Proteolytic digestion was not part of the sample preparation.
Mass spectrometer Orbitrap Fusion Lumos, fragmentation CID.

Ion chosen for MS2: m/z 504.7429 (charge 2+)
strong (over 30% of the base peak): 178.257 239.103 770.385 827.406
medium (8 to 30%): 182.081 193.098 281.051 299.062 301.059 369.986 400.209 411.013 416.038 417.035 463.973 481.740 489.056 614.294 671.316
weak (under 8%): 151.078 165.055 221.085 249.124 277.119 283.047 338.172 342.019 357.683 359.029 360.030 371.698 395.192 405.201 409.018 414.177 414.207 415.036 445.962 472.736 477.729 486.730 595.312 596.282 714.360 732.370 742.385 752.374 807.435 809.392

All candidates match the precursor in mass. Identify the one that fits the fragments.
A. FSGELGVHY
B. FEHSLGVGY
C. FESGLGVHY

The answer is B. Matched b and y ions per candidate: 3 for A, 13 for B and 5 for C.

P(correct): 99%
Identified fragments: 182.081 -> y1; 239.103 -> y2; 338.172 -> y3; 395.192 -> y4; 595.312 -> y6; 732.370 -> y7; 277.119 -> b2; 414.177 -> b3; 614.294 -> b5; 671.316 -> b6; 770.385 -> b7; 827.406 -> b8; 414.207 -> b8^2+; 714.360 -> y7-H2O; 357.683 -> y7-H2O^2+; 596.282 -> b5-H2O; 752.374 -> b7-H2O; 809.392 -> b8-H2O; 405.201 -> b8-H2O^2+; 249.124 -> a2; 742.385 -> a7